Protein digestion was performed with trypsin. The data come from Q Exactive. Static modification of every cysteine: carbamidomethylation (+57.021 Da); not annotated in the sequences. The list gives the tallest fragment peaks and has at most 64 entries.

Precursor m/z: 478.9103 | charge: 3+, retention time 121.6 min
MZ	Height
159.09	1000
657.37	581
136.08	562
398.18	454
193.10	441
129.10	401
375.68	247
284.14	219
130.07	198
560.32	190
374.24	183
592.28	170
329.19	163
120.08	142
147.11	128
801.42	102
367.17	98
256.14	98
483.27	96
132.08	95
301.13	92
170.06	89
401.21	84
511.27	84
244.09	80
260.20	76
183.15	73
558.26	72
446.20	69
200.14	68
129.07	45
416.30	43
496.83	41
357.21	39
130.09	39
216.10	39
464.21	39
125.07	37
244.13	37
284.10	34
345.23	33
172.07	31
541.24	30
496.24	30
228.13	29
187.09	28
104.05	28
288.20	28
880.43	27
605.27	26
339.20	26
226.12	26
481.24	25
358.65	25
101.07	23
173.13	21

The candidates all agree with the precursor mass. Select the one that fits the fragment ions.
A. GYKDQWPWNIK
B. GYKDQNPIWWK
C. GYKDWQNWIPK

The answer is A.

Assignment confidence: 99%
Peak annotations:
147.11	y1
260.20	y2
374.24	y3
560.32	y4
657.37	y5
329.19	y5++
464.21	b4
592.28	b5
129.10	y1-H2O
130.09	y1-NH3
357.21	y3-NH3
446.20	b4-H2O
193.10	a2
200.14	internal NI-CO
216.10	internal DQ-CO
228.13	internal NI
244.09	internal DQ
244.13	internal KD
256.14	internal WP-CO
284.14	internal WP
301.13	internal WN
398.18	internal PWN
511.27	internal PWNI
101.07	imm. Q
136.08	imm. Y
159.09	imm. W